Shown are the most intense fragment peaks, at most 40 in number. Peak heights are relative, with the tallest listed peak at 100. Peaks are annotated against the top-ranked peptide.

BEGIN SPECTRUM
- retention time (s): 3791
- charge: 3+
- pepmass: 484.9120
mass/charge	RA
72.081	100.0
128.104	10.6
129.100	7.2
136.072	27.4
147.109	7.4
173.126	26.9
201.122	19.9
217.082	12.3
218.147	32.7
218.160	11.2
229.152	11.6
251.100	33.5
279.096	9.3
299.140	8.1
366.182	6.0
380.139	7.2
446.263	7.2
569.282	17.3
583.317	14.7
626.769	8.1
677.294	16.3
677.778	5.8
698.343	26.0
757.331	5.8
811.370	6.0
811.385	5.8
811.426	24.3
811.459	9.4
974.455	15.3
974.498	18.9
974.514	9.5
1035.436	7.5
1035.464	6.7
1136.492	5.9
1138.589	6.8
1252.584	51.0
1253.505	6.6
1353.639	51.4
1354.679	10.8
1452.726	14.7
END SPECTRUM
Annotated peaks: Imm-V = 72.081; y11 = 1353.639; y10 = 1252.584; int(DY-CO) = 251.100; y2 = 218.147; Imm-Y = 136.072; a2 = 173.126; y6 = 698.343; y7 = 811.426; b2 = 201.122; y8 = 974.498; y9++ = 569.282; y11++ = 677.294; y5 = 583.317; int(TD) = 217.082; int(DY) = 279.096; y10++ = 626.769; y1 = 147.109; int(TDY) = 380.139; y1-H2O = 129.100; y4 = 446.263
Best match: VTDYYLDHLDAK [firm, 99%]
Molecular formula: C66H97N15O22
Calculated monoisotopic mass: 1451.6933 Da
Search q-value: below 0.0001
Species: Limosilactobacillus reuteri

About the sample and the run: Experimental condition: organism: Lactobacillus reuteri; strain: ATCC 23272; material: cell pellet; time: 60 h growth; medium: MRS broth, anaerobic. Protein cleavage by trypsin. Acquisition instrument: TripleTOF 5600.